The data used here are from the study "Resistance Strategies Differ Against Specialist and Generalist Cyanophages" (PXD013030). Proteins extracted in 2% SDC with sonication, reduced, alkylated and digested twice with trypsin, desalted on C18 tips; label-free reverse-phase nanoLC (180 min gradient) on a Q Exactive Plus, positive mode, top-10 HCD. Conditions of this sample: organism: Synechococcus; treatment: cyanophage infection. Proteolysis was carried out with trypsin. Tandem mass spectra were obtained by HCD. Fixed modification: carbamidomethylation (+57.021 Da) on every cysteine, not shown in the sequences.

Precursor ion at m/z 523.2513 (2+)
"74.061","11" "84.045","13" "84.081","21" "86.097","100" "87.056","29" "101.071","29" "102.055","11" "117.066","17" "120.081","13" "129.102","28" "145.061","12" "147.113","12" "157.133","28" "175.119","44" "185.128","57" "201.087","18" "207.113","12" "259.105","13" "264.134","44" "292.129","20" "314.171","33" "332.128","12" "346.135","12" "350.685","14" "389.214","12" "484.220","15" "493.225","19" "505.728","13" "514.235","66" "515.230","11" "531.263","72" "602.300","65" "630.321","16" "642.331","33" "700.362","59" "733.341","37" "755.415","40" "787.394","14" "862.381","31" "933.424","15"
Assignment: SGNSPDVVDR (confidence 0.99)
PTMs: none
Share of listed intensity explained: 23%
Bonds covered: 5 of 9
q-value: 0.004
Peptide ends: one end was not made by the enzyme
Fragment ions:
| m/z | ion |
|---|---|
| 87.056 | imm(N) |
| 117.066 | a2 |
| 145.061 | b2 |
| 175.119 | y1 |
| 259.105 | b3 |
| 314.171 | internal-DVV |
| 346.135 | b4 |
| 350.685 | y6++ |
| 389.214 | y3 |
| 700.362 | y6 |
| 787.394 | y7 |